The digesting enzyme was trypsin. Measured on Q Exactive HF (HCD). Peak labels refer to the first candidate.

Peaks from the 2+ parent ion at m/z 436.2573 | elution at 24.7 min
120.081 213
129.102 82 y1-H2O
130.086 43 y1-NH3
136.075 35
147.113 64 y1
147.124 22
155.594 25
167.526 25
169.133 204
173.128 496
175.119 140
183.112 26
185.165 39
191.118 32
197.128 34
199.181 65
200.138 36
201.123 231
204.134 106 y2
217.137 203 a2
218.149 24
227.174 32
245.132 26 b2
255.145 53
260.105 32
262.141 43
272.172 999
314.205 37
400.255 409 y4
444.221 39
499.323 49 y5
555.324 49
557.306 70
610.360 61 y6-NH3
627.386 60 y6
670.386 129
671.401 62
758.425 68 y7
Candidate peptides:
- IMQVPVGK | 99%
Mods: none | Chemical formula: C39H70N10O10S | Calculated monoisotopic mass: 870.4997 Da | Share of listed intensity explained: 27% | Precursor neutral mass: 870.500 Da | Order not shown by the fragments: P5-V6